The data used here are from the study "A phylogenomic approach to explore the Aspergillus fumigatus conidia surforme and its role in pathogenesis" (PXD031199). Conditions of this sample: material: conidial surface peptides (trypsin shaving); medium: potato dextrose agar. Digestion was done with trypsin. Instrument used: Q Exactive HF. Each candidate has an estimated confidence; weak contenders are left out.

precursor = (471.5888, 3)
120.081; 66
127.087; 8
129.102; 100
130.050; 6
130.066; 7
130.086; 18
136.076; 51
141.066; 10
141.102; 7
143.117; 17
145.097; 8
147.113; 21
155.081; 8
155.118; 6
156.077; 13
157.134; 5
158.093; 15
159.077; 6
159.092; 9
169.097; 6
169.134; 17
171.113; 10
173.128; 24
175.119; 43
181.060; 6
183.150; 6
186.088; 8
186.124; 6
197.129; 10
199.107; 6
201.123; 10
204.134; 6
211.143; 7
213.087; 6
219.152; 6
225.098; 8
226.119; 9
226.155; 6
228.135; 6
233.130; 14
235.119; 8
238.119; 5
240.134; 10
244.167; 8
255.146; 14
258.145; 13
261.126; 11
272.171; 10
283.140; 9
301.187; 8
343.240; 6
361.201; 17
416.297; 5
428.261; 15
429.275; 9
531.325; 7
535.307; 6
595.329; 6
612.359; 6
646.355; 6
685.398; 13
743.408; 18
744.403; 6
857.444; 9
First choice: SGLAVQNPDDLKR (99%)
Modifications: none; Formula: C59H101N19O21; Mass error: +1.9 ppm; Intensity explained: 15%; Backbone bonds with an ion: 7 of 12; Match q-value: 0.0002; Measured neutral mass: 1411.745 Da; Order taken from the database: S1-L3, A4-Q6, L11-K12
Peak annotations:
120.081; 66 = none
127.087; 8 = none
129.102; 100 = none
130.050; 6 = none
130.066; 7 = none
130.086; 18 = none
136.076; 51 = none
141.066; 10 = none
141.102; 7 = none
143.117; 17 = none
145.097; 8 = none
147.113; 21 = none
155.081; 8 = none
155.118; 6 = none
156.077; 13 = none
157.134; 5 = none
158.093; 15 = y1-NH3+
159.077; 6 = none
159.092; 9 = none
169.097; 6 = none
169.134; 17 = none
171.113; 10 = none
173.128; 24 = none
175.119; 43 = y1+
181.060; 6 = none
183.150; 6 = none
186.088; 8 = none
186.124; 6 = none
197.129; 10 = none
199.107; 6 = none
201.123; 10 = none
204.134; 6 = none
211.143; 7 = none
213.087; 6 = none
219.152; 6 = none
225.098; 8 = none
226.119; 9 = none
226.155; 6 = none
228.135; 6 = none
233.130; 14 = none
235.119; 8 = none
238.119; 5 = none
240.134; 10 = b3-H2O+
244.167; 8 = none
255.146; 14 = none
258.145; 13 = b3+
261.126; 11 = none
272.171; 10 = none
283.140; 9 = none
301.187; 8 = none
343.240; 6 = none
361.201; 17 = none
416.297; 5 = y3+
428.261; 15 = none
429.275; 9 = none
531.325; 7 = y4+
535.307; 6 = none
595.329; 6 = none
612.359; 6 = none
646.355; 6 = y5+
685.398; 13 = none
743.408; 18 = y6+
744.403; 6 = none
857.444; 9 = y7+